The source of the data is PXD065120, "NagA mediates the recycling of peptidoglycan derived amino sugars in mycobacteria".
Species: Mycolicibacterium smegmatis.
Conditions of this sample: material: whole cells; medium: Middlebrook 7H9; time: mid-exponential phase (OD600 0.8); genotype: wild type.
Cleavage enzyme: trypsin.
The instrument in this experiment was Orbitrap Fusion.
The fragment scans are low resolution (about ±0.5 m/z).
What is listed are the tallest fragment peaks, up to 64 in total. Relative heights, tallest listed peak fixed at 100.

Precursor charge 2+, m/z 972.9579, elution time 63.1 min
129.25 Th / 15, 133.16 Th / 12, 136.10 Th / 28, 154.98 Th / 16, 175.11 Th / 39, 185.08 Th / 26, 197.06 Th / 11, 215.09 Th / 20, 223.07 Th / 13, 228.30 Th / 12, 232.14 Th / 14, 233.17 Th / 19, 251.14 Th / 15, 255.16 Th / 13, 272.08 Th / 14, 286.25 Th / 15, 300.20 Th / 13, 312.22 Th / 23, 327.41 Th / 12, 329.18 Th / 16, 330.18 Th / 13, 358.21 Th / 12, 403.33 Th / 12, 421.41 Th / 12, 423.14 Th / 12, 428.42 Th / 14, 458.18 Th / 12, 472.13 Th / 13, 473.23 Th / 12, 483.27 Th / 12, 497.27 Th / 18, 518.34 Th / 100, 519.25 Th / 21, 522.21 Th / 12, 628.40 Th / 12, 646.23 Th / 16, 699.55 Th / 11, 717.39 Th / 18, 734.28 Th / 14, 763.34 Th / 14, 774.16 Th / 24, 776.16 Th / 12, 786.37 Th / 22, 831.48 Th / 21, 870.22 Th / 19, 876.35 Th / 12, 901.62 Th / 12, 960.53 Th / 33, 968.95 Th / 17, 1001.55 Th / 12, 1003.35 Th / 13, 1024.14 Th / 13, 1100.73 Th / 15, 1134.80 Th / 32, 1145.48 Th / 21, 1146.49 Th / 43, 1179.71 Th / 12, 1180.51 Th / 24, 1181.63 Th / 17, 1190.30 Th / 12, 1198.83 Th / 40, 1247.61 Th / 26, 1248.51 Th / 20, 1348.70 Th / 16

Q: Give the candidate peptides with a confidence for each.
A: YSTTGSTTWENAQPVFR
Match confidence: 0.99

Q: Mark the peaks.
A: 518.34 = y4+; 1146.49 = y9+; 175.11 = y1+; 960.53 = y8+; 1247.61 = y10+; 831.48 = y7+; 519.25 = y4+ isotope; 1248.51 = y10+ isotope; 233.17 = b2-H2O+; 717.39 = y6+; 1348.70 = y11+; 251.14 = b2+; 223.07 = a2+; 628.40 = y5-H2O+; 421.41 = y3+; 403.33 = y3-H2O+

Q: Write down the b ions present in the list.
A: b2.